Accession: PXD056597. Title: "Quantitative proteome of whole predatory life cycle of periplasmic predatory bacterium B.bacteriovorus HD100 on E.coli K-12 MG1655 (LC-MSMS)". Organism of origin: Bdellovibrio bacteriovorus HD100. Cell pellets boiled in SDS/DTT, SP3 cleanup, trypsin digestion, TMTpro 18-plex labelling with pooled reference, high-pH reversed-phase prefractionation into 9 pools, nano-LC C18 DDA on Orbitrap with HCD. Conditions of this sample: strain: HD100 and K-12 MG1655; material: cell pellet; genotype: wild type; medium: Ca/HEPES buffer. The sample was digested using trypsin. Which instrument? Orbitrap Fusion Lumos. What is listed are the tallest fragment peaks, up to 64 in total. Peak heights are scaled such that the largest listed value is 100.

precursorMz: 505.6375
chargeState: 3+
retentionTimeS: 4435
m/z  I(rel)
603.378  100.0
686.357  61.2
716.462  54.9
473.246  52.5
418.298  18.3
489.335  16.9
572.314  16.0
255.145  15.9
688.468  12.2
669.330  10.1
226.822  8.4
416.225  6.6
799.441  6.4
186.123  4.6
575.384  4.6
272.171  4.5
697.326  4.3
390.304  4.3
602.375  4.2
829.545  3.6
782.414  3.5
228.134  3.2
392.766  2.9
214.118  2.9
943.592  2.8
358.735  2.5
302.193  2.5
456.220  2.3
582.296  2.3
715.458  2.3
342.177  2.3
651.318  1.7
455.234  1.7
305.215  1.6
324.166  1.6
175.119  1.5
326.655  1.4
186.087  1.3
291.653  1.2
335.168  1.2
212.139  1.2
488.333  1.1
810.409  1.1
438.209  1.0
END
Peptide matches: {"[+304.2071]-IANLINVGGSPR": "65%", "[+304.2071]-LANLINVGGSPR": "35%"}
Neutral mass: 1513.891 Da
Assigned peaks, taking the likeliest candidate:
603.378 b3+
686.357 y7+
716.462 b4+
473.246 y5+
418.298 b1+
489.335 b2+
572.314 y6+
255.145 y2-NH3+
688.468 a4+
669.330 y7-NH3+
416.225 y4+
799.441 y8+
186.123 int NV-CO
575.384 a3+
272.171 y2+
390.304 a1+
829.545 b5+
782.414 y8-NH3+
228.134 int NL
214.118 int NV
943.592 b6+
456.220 y5-NH3+
342.177 y3-NH3+
455.234 y5-H2O+
305.215 intact tag
175.119 y1+
186.087 int AN
335.168 y7-NH3++